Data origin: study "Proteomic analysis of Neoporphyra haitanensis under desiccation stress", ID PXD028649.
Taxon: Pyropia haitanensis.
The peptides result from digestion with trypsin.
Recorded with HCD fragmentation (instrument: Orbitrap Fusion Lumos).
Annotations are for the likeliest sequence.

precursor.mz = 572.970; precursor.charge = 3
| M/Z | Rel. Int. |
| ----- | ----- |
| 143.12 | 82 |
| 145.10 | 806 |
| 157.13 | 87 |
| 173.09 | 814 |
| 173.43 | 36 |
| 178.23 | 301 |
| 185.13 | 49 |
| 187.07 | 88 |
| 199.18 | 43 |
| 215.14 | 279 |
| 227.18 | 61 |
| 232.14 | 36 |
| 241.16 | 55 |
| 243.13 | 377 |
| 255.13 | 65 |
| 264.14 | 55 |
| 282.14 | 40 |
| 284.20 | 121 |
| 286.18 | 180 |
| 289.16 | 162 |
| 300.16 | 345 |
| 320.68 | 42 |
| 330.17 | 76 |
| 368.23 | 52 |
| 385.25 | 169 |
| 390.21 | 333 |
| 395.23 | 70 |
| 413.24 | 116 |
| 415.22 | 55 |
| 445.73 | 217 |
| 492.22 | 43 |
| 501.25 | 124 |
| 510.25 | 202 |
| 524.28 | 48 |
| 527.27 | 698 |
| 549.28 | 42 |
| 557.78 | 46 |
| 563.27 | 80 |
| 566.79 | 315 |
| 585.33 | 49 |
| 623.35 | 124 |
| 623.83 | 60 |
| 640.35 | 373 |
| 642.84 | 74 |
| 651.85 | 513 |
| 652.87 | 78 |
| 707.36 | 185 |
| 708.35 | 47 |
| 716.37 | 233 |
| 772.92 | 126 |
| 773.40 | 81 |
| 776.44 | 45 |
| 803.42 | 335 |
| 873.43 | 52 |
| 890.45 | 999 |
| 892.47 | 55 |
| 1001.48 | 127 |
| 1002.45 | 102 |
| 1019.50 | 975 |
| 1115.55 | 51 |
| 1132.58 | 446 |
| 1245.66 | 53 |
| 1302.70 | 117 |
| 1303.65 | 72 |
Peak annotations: 232.14 -> y2+, 289.16 -> y3+, 390.21 -> y4+, 527.27 -> y5+, 264.14 -> y5++, 640.35 -> y6+, 320.68 -> y6++, 803.42 -> y7+, 890.45 -> y8+, 445.73 -> y8++, 1019.50 -> y9+, 510.25 -> y9++, 1132.58 -> y10+, 566.79 -> y10++, 1245.66 -> y11+, 623.35 -> y11++, 1302.70 -> y12+, 651.85 -> y12++, 716.37 -> y13++, 772.92 -> y14++, 173.09 -> b2+, 286.18 -> b3+, 415.22 -> b4+, 585.33 -> b6+, 255.13 -> y5-H2O++, 873.43 -> y8-NH3+, 1001.48 -> y9-H2O+, 1002.45 -> y9-NH3+, 501.25 -> y9-H2O++, 1115.55 -> y10-NH3+, 557.78 -> y10-H2O++, 642.84 -> y12-H2O++, 707.36 -> y13-H2O++, 145.10 -> a2+, 157.13 -> int. AL-CO, 185.13 -> int. AL, 215.14 -> int. LE-CO, 227.18 -> int. LL, 243.13 -> int. LE, 284.20 -> int. GLL, 300.16 -> int. LEG, 330.17 -> int. LES
Best hit: TALEGLLESYIHTGGR - 80%; else TAIEGLLESYIHTGGR - 20%
Measured neutral mass: 1715.888 Da